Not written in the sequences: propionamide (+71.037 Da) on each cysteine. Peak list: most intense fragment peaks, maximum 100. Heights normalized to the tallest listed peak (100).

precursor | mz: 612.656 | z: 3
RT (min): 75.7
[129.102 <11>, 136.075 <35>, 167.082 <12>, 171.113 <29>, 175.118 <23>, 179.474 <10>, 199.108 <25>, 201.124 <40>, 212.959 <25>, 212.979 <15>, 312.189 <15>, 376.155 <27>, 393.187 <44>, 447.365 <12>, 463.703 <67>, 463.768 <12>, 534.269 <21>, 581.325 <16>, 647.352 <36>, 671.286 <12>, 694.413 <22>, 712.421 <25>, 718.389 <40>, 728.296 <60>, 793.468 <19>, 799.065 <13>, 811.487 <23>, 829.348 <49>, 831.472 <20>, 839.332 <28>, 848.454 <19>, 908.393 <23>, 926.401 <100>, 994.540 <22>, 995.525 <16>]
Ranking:
#1 LPTITSVVVPTGYDW[+31.9898]R, probability 0.90
Chemical formula: C84H130N20O26
Matched intensity: 62%
Backbone bonds with an ion: 9 of 15
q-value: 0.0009
Taxon: Bos taurus
Residues whose order the peaks leave open: L1-T3, I4-V7, Y13-D14
Fragment matches: 136.075 is immonium Y | 171.113 is int PT-CO | 175.118 is y1 | 199.108 is int PT | 312.189 is b3 | 376.155 is y2-NH3 | 393.187 is y2 | 463.703 is y7 2+ | 671.286 is y4 | 694.413 is b7-H2O | 712.421 is b7 | 728.296 is y5 | 793.468 is b8-H2O | 811.487 is b8 | 829.348 is y6 | 908.393 is y7-H2O | 926.401 is y7

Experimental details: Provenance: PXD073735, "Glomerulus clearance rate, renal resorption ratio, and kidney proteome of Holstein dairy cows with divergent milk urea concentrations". The sample analysed here came from Bos taurus. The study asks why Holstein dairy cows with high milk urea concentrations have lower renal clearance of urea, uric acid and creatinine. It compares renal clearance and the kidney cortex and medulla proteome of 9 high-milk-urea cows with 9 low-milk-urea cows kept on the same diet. The sample: strain: German Holstein; material: kidney cortex and medulla; medium: total mixed ration, 15% crude protein. Proteolysis was carried out with trypsin. The experiment used Q Exactive HF as its mass spectrometer.